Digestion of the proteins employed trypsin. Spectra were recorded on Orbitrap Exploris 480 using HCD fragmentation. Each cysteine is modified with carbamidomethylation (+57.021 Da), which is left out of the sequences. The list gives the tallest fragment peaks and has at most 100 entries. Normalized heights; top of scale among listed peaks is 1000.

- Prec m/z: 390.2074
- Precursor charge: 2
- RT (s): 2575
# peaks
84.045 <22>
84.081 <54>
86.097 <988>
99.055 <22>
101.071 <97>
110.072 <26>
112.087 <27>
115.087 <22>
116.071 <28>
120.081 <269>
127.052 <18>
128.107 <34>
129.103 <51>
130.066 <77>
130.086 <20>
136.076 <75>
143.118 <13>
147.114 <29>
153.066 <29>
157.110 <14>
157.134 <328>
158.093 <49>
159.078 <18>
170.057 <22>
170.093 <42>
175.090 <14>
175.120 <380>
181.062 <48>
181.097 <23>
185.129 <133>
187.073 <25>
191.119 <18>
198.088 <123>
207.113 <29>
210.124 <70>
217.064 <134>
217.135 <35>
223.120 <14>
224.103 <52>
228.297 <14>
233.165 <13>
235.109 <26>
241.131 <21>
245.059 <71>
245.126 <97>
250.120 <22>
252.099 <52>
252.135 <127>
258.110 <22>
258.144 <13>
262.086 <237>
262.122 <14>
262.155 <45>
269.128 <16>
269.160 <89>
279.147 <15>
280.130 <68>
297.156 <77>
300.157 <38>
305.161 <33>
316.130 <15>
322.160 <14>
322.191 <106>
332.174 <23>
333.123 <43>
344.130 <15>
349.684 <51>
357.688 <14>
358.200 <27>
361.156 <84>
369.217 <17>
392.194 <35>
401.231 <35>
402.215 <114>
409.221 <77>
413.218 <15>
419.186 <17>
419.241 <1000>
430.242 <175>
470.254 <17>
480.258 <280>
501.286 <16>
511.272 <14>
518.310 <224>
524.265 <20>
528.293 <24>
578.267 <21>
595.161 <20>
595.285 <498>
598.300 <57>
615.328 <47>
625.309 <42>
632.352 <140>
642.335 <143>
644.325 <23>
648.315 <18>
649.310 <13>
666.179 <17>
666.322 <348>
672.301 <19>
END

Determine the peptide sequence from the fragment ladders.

Neutral mass 778.400 Da (precursor m/z 390.2074, 2+).

Stepping through the y ions from the C-terminus, beginning from water plus a proton (19.018):
y1 175.120: +156.102 = R
y2 262.155: +87.035 = S
y3 409.221: +147.066 = F
y4 480.258: +71.037 = A
y5 595.285: +115.027 = D
y6 666.322: +71.037 = A
End of the y ladder to MH+: 113.09 = L/I

Series: b; read from: N-terminus; start: a proton (1.007):
b2 185.129: +184.122 = a gap that fits A + L/I (order open)
b3 300.157: +115.028 = D

The matched peptide is LADAFSR, calculated mass 778.397 Da. Note that the steps do not separate L from I.

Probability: 0.99
Peak labels: {"86.10": "imm L/I", "595.29": "y5", "175.12": "y1", "666.32": "y6", "157.13": "a2", "480.26": "y4", "120.08": "imm F", "185.13": "b2", "245.13": "y2-NH3", "409.22": "y3", "158.09": "y1-NH3", "262.16": "y2", "300.16": "b3", "392.19": "y3-NH3", "207.11": "internal-FS-CO", "112.09": "imm R-NH3", "235.11": "internal-FS", "187.07": "internal-AD", "258.11": "internal-ADA", "648.32": "y6-H2O", "159.08": "internal-AD-CO", "157.11": "y1-H2O"}